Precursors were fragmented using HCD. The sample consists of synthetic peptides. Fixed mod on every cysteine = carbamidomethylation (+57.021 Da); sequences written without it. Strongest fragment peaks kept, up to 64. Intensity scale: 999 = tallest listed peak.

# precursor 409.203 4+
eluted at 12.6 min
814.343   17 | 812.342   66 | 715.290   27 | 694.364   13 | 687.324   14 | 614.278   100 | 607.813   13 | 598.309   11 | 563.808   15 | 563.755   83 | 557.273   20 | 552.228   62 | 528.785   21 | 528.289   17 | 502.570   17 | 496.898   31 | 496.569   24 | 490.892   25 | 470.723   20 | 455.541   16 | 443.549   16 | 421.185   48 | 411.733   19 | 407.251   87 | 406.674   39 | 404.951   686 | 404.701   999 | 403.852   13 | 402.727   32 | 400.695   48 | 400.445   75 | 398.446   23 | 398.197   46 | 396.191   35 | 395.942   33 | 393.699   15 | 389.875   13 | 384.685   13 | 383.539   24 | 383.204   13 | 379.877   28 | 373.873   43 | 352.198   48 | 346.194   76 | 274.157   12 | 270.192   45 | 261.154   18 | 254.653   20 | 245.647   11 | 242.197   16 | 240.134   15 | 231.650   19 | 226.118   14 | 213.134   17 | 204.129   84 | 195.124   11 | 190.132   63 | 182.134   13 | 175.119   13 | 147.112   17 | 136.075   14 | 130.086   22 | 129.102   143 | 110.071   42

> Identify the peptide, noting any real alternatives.
- RIHTGEKPYMCNK | near certain, 99%

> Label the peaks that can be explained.
y1 147.112
y2 261.154
y3 421.185
y4 552.228
y5 715.290
y6 812.342
y6 2+ 406.674
y7 2+ 470.723
y9 2+ 563.755
y10 2+ 614.278
y11 3+ 455.541
b2 270.192
b3 407.251
b3 2+ 204.129
b4 2+ 254.653
b6 694.364
b7 2+ 411.733
b11 2+ 687.324
b12 3+ 496.569
y1-H2O 129.102
y1-NH3 130.086
b3-H2O 2+ 195.124
b4-H2O 2+ 245.647
b5-H2O 2+ 274.157
b7-H2O 2+ 402.727
b10-H2O 2+ 598.309
a2 242.197
prec-H2O 4+ 404.701
prec-NH3 4+ 404.951
int IHT 352.198
imm H 110.071
imm Y 136.075
b12 3+ iso1 496.898

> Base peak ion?
Assignment for m/z 404.701: prec-H2O 4+, i.e. the whole peptide after loss of water.

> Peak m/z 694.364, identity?
Ion b6 is the peak at m/z 694.364: the first 6 residues (RIHTGE), charge 1+.